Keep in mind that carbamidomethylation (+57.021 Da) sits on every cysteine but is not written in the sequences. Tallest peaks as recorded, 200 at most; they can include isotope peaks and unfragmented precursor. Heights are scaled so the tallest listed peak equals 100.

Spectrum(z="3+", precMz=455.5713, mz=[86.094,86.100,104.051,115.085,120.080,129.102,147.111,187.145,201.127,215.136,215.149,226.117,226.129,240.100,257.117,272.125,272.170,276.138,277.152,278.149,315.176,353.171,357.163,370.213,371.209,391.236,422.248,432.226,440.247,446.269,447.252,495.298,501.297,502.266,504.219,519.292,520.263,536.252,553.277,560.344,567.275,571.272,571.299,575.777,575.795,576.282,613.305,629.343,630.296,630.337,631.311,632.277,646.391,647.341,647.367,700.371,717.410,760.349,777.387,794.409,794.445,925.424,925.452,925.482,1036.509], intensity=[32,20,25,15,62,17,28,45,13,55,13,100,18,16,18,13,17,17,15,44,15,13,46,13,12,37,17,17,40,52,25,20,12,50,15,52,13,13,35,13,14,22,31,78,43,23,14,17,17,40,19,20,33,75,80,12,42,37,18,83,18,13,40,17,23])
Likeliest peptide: LTPQMFQQLMK, almost certain
Mods: none | Monoisotopic mass: 1363.6992 Da | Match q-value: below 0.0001 | Taxon: Homo sapiens | Measured neutral mass: 1363.692 Da | Order taken from the database: L1-T2, P3-Q4
Peak assignments: 86.09 -> imm L/I | 104.05 -> imm M | 120.08 -> imm F | 129.10 -> y1-H2O | 147.11 -> y1 | 187.15 -> a2 | 215.14 -> b2 | 226.12 -> internal PQ | 278.15 -> y2 | 391.24 -> y3 | 422.25 -> b4-H2O | 440.25 -> b4 | 502.27 -> y4-NH3 | 519.29 -> y4 | 553.28 -> b5-H2O | 567.28 -> y9-NH3++ | 571.30 -> b5 | 575.80 -> y9++ | 630.34 -> y5-NH3 | 632.28 -> internal PQMFQ | 647.37 -> y5 | 777.39 -> y6-NH3 | 794.41 -> y6 | 925.45 -> y7 | 1036.51 -> y8-NH3

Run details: Sample species: Homo sapiens. Sample conditions: material: induced pluripotent stem cells; strain: 32R1-P32. Digest: trypsin. Instrument of acquisition: TripleTOF 5600.